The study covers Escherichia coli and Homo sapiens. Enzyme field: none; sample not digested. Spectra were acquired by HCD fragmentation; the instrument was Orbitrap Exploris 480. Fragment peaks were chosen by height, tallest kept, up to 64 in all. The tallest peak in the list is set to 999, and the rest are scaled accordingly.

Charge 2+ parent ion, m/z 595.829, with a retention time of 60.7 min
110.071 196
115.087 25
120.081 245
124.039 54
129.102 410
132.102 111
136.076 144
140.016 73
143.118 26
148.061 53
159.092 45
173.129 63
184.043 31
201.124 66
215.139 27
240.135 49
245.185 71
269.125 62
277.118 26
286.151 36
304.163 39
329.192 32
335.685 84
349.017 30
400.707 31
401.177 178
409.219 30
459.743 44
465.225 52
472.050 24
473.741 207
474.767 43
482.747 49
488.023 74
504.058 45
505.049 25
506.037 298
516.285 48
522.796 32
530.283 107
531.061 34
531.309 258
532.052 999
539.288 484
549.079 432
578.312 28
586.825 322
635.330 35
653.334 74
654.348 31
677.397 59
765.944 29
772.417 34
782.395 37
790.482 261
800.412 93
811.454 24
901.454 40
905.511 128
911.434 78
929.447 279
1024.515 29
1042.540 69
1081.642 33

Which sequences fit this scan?
ERDIRFELL
Posterior probability: 99%

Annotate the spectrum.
{"imm. F": 120.081, "y1": 132.102, "y2": 245.185, "b2-NH3": 269.125, "b2": 286.151, "b5²⁺": 335.685, "b6-NH3²⁺": 400.707, "b3": 401.177, "b6²⁺": 409.219, "b7-NH3²⁺": 465.225, "b7²⁺": 473.741, "y8-NH3²⁺": 522.796, "b8²⁺": 530.283, "y8²⁺": 531.309, "parent-H2O²⁺": 586.825, "b5-NH3": 653.334, "y5": 677.397, "y6": 790.482, "b6-NH3": 800.412, "y7": 905.511, "b7-NH3": 929.447, "b8-NH3": 1042.540}